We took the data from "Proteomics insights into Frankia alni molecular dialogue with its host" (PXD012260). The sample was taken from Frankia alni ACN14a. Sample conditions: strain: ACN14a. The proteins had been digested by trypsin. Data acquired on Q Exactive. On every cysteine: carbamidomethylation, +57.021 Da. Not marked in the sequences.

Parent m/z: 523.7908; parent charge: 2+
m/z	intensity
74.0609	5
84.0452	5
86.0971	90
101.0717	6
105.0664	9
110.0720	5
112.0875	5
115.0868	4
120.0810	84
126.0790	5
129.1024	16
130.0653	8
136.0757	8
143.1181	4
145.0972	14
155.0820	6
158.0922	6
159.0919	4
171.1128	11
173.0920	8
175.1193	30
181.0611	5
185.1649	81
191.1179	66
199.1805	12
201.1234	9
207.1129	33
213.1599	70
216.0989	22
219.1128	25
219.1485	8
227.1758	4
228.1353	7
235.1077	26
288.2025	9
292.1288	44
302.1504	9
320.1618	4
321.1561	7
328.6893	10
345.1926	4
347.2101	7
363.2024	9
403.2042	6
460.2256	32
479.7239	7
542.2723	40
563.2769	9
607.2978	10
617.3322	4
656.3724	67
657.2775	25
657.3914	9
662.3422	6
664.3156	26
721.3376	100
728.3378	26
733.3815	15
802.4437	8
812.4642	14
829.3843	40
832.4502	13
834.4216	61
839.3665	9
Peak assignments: 175.1193: y(1); 403.2042: y(5); 460.2256: y(6); 607.2978: y(7); 664.3156: y(8); 721.3376: y(9); 834.4216: y(10); 213.1599: b(2); 158.0922: y(1)-NH3; 185.1649: a(2); 143.1181: int(IG-CO); 171.1128: int(IG); 199.1805: int(LI-CO); 227.1758: int(LI); 228.1353: int(IGG); 86.0971: immonium L/I; 112.0875: immonium R-NH3; 120.0810: immonium F
Likeliest peptide: VLIGGFGGGGGR (near certain)
Formula: C46H75N15O13 | Monoisotopic mass: 1045.5669 Da | Precursor error: +0.2 ppm | Intensity explained: 48% | From protein: CobQ/CobB/MinD/ParA nucleotide binding domain-containing protein (FRAAL5218, Q0RF96) | Location: 291-302 | Residues whose order the peaks leave open: V1-L2